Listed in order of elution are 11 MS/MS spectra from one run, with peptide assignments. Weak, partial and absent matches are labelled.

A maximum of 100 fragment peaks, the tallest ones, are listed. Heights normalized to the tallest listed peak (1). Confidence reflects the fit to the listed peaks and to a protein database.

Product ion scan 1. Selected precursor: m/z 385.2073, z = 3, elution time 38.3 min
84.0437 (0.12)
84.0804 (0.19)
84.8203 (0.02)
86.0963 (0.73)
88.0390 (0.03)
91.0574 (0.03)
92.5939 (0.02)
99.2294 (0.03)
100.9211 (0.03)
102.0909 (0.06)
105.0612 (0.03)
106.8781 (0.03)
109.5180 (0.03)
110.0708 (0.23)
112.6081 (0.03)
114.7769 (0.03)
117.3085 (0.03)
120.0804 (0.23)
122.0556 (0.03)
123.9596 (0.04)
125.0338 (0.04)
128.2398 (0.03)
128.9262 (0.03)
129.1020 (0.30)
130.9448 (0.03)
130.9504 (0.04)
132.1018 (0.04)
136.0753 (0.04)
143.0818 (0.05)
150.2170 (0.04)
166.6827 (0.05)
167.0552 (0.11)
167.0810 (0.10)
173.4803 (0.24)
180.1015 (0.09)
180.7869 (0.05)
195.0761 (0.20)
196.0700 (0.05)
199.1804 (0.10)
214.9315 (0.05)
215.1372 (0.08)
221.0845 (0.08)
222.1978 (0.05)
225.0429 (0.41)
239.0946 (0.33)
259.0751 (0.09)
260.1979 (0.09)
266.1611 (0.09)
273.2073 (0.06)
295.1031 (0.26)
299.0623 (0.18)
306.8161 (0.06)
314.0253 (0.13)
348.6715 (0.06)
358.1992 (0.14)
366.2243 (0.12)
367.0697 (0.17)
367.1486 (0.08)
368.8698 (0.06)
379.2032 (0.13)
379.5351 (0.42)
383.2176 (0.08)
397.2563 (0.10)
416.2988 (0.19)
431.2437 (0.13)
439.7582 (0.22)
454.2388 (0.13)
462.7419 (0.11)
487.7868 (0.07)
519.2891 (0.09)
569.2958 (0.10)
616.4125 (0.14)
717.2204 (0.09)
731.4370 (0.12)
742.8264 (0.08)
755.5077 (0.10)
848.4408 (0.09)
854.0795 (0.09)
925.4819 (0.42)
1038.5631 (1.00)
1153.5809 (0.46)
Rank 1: unknown

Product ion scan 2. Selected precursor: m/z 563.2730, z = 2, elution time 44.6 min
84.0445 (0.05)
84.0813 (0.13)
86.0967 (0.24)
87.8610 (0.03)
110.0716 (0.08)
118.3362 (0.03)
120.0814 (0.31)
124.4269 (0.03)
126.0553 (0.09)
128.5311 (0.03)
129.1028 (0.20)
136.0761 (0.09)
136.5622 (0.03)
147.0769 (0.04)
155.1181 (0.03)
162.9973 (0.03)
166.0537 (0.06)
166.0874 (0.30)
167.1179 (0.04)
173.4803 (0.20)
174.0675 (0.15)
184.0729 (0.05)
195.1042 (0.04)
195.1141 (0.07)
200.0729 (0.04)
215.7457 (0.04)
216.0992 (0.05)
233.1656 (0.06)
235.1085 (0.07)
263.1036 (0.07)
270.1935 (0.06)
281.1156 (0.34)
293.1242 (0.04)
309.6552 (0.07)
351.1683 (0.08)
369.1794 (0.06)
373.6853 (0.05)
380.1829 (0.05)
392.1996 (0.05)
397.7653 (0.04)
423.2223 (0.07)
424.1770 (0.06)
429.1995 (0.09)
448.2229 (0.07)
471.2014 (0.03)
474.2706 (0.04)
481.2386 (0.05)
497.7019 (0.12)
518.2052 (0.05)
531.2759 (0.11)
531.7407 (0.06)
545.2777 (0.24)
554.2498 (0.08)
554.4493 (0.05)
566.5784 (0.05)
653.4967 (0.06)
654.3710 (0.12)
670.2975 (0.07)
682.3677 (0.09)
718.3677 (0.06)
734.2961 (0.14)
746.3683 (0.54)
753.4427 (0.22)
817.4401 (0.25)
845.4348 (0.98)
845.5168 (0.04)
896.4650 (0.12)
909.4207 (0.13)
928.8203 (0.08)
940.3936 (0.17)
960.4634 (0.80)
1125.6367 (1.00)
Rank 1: RLM[Oxidation]NSQVDF (prob. 95%)
Fragment annotation:
166.0874  y1
281.1156  y2
380.1829  y3
270.1935  b2
531.2759  b4
309.6552  b5^2+
746.3683  b6
373.6853  b6^2+
845.4348  b7
423.2223  b7^2+
960.4634  b8
263.1036  y2-18
682.3677  b6-64
896.4650  b8-64
718.3677  a6
817.4401  a7
216.0992  SQ internal
84.0445  imm Q-17
86.0967  imm L/I
120.0814  imm F

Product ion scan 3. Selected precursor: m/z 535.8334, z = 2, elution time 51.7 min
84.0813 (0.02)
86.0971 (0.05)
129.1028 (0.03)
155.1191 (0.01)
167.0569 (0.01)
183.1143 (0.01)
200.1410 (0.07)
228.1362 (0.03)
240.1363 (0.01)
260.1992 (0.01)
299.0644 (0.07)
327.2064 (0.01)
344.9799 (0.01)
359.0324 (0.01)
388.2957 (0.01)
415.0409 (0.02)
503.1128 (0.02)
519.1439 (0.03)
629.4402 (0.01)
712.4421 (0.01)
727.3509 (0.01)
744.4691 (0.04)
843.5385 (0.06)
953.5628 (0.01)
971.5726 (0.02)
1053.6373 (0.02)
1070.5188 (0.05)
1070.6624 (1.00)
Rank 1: NLVDLQKKL (prob. 95%)
Fragment annotation:
260.1992  y2
388.2957  y3
629.4402  y5
744.4691  y6
843.5385  y7
228.1362  b2
327.2064  b3
200.1410  a2
1070.6624  prec
84.0813  imm K-17
86.0971  imm L/I

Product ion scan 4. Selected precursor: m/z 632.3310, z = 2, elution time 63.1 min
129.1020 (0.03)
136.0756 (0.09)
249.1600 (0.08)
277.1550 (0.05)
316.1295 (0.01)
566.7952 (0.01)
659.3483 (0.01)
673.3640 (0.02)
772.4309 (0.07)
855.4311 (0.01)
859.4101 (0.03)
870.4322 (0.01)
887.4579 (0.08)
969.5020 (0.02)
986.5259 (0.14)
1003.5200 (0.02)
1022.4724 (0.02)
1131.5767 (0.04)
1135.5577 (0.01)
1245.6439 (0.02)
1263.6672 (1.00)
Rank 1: no peptide assigned
A peptide near this m/z would explain some peaks: YLVDVRQEQL, charge 2, m/z 631.84; its peaks: b2 277.1550, y5 673.3640, y6 772.4309, y7 887.4579, y8 986.5259, b8 1003.5200, b9 1131.5767

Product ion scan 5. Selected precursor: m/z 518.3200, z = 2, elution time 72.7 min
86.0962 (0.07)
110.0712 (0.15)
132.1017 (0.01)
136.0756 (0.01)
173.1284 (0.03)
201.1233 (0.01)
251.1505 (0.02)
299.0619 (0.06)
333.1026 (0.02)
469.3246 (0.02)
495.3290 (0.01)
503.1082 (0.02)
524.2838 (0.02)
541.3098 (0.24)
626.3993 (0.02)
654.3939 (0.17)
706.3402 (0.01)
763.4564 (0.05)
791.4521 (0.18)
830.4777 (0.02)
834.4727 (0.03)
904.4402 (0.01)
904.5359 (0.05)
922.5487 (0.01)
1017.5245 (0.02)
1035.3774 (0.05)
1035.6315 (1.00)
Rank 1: RVLGDLHLL (prob. 80%); alternatively something unlisted (prob. 20%)
Fragment annotation:
132.1017  y1
495.3290  y4
541.3098  b5
654.3939  b6
791.4521  b7
904.5359  b8
524.2838  b5-17
626.3993  a6
763.4564  a7
1035.6315  prec
86.0962  imm L/I
110.0712  imm H

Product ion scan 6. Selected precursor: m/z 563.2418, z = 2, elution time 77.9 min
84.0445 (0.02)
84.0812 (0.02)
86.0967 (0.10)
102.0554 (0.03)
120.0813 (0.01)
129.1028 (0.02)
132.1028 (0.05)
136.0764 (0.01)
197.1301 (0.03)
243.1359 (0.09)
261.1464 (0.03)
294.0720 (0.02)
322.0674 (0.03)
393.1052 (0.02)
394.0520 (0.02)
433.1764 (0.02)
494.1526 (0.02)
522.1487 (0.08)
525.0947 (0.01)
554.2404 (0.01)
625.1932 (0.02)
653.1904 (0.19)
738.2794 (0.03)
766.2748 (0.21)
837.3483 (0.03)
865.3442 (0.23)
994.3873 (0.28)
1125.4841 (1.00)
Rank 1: no peptide assigned

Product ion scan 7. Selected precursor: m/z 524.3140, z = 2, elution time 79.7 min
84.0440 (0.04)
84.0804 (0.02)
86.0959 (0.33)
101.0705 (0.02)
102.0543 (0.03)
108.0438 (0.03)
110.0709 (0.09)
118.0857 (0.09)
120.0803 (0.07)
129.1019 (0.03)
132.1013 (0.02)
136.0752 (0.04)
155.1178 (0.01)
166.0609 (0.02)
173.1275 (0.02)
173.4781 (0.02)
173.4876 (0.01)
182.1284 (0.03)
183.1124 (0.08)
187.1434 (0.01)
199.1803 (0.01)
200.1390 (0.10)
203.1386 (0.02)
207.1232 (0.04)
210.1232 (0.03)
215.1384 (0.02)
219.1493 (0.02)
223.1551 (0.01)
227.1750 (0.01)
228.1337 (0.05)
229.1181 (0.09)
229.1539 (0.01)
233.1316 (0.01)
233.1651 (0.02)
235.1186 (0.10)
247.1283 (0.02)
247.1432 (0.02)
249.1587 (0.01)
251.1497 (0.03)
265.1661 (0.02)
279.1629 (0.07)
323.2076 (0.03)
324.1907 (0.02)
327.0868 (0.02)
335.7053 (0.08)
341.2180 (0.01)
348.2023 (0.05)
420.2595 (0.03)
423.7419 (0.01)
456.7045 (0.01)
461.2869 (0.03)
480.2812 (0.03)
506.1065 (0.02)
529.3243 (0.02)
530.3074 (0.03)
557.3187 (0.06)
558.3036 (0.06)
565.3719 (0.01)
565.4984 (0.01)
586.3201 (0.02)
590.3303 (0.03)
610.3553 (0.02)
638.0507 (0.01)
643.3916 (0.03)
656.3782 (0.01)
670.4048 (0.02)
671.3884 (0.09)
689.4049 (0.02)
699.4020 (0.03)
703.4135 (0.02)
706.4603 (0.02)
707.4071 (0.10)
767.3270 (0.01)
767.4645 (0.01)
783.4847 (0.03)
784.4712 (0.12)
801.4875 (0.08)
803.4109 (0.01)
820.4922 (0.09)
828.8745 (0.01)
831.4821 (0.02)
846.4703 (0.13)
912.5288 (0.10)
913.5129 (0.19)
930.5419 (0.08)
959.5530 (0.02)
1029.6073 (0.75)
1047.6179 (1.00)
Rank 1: QVLPHLLEV (prob. 95%)
Fragment annotation:
118.0857  y1
247.1283  y2
610.3553  y5
707.4071  y6
820.4922  y7
228.1337  b2
341.2180  b3
930.5419  b8
229.1181  y2-18
210.1232  b2-18
323.2076  b3-18
324.1907  b3-17
420.2595  b4-18
557.3187  b5-18
558.3036  b5-17
279.1629  b5-18^2+
670.4048  b6-18
671.3884  b6-17
335.7053  b6-18^2+
783.4847  b7-18
784.4712  b7-17
912.5288  b8-18
913.5129  b8-17
101.0705  a1
200.1390  a2
1047.6179  prec
348.2023  LPH internal
461.2869  LPHL internal
590.3303  PHLLE internal
84.0440  imm E-18
86.0959  imm L/I
102.0543  imm E
110.0709  imm H

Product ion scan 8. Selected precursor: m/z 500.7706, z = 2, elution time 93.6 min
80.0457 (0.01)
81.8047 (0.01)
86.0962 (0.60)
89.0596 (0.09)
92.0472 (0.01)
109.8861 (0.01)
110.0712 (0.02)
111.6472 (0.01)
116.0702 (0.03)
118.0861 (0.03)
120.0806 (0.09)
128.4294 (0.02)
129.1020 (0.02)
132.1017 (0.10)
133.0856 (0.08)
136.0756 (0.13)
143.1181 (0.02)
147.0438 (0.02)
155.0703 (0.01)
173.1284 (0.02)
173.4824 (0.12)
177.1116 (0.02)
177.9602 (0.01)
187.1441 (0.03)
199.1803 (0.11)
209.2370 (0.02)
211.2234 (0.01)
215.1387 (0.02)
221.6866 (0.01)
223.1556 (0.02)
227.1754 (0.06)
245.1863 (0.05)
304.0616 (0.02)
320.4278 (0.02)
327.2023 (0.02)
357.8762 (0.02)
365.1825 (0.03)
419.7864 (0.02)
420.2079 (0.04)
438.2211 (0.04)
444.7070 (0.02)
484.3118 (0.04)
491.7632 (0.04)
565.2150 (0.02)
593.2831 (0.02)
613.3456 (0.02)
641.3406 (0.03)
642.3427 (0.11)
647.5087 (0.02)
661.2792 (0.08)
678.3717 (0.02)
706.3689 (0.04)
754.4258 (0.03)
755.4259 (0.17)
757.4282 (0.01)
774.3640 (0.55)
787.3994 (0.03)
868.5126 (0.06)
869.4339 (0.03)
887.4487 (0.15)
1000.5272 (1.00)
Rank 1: unassigned

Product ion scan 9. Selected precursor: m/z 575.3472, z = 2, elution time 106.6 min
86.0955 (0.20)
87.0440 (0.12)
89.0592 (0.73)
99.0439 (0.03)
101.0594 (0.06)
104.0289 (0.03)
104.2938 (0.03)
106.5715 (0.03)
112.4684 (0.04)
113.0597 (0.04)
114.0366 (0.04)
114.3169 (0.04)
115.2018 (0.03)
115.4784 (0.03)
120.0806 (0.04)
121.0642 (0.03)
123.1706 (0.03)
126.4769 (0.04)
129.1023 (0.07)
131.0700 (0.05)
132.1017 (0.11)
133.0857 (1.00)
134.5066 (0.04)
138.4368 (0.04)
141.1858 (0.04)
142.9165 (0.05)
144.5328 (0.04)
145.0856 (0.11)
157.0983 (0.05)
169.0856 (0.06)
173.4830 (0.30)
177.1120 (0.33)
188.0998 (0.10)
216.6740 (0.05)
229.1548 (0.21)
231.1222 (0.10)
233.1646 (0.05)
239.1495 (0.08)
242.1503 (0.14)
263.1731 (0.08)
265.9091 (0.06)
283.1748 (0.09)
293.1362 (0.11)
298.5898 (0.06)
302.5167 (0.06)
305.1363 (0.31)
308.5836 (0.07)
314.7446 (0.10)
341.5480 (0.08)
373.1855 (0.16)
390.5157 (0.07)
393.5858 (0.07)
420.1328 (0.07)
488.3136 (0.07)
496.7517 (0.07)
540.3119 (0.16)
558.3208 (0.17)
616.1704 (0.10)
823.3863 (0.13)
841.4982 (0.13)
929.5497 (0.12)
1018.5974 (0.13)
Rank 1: unassigned

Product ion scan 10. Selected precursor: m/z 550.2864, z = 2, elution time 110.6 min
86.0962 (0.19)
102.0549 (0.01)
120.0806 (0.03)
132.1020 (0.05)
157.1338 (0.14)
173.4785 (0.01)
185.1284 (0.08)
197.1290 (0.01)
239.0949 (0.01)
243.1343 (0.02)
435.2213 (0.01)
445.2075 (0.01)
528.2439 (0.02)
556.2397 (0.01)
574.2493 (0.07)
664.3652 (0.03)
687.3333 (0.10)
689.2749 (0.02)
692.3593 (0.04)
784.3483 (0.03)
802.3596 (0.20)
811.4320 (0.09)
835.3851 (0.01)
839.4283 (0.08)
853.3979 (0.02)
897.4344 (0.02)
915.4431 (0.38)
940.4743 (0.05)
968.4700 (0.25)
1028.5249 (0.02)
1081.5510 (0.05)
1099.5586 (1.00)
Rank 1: ALLDASYSFI (prob. 85%); alternatively something unlisted (prob. 15%)
Fragment annotation:
132.1020  y1
687.3333  y6
802.3596  y7
915.4431  y8
1028.5249  y9
185.1284  b2
968.4700  b9
784.3483  y7-18
897.4344  y8-18
157.1338  a2
940.4743  a9
1099.5586  prec
86.0962  imm L/I
120.0806  imm F

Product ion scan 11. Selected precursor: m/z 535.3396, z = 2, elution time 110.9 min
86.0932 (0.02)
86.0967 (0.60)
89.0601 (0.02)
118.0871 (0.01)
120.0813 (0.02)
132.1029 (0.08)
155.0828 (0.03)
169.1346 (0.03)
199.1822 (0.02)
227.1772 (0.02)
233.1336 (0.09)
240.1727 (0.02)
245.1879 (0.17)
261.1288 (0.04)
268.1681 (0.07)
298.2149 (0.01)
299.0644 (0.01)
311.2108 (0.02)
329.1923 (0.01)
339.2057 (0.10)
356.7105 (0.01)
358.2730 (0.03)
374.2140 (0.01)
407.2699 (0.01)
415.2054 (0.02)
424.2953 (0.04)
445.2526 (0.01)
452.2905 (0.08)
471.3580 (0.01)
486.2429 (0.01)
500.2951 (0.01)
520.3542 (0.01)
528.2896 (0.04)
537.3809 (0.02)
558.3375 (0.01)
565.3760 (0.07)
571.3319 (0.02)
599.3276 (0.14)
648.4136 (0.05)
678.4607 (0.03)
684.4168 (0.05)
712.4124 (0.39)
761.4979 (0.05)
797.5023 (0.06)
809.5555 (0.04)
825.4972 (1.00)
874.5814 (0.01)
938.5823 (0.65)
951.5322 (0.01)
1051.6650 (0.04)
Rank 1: M[Oxidation]LPGLALLLL (prob. 98%)
Fragment annotation:
132.1029  y1
245.1879  y2
358.2730  y3
471.3580  y4
809.5555  y8
261.1288  b2
415.2054  b4
528.2896  b5
599.3276  b6
712.4124  b7
825.4972  b8
938.5823  b9
227.1772  y2-18
648.4136  b7-64
761.4979  b8-64
874.5814  b9-64
233.1336  a2
500.2951  a5
571.3319  a6
684.4168  a7
797.5023  a8
155.0828  PG internal
268.1681  LPG internal
298.2149  LAL internal
339.2057  PGLA internal
452.2905  PGLAL internal
565.3760  PGLALL internal
86.0967  imm L/I

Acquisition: Derived from Homo sapiens. Experimental condition: run type: fraction series; strain: SK-N-MC expressing HLA-A*02:01; material: cells; health: Ewing sarcoma; treatment: untreated; extract: HLA class I peptides (bb7.2 immunoprecipitation); fraction: 10. Take into account that no protease digestion was applied to these peptides. Mass spectrometer: Orbitrap Fusion.